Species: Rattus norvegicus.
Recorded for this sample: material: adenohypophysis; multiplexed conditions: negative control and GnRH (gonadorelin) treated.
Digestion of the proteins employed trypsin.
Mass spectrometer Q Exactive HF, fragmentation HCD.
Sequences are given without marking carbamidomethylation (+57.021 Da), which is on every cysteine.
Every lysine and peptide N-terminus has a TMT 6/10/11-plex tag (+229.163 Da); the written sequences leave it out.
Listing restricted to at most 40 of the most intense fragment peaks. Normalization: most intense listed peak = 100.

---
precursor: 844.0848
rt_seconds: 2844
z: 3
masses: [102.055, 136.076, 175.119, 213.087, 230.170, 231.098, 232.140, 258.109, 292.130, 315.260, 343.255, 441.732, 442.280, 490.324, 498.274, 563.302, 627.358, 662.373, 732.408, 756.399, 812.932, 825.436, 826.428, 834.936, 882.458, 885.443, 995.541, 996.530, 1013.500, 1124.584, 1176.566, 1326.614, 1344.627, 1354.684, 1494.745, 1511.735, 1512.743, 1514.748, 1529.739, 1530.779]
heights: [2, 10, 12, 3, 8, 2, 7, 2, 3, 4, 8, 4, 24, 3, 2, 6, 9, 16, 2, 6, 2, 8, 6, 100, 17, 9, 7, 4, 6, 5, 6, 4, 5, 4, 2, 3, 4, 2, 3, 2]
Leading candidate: DFAVYGLETEYQEEGQPLGR
Probability: 0.99
Theoretical neutral mass: 2529.2226 Da
Precursor mass error: +3.9 ppm
Cleavages seen: 14 of 19
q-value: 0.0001
Taxon: Rattus norvegicus
Fragment assignments:
immonium E: 102.055
immonium Y: 136.076
y1: 175.119
int(ET-H2O): 213.087
intact tag: 230.170
int(ET): 231.098
y2: 232.140
int(QE): 258.109
int(YQ): 292.130
y4: 442.280
b3: 563.302
y6: 627.358
b4: 662.373
y7: 756.399
b5: 825.436
b6: 882.458
y8: 885.443
b7: 995.541
y9: 1013.500
b8: 1124.584
y10: 1176.566
b10: 1354.684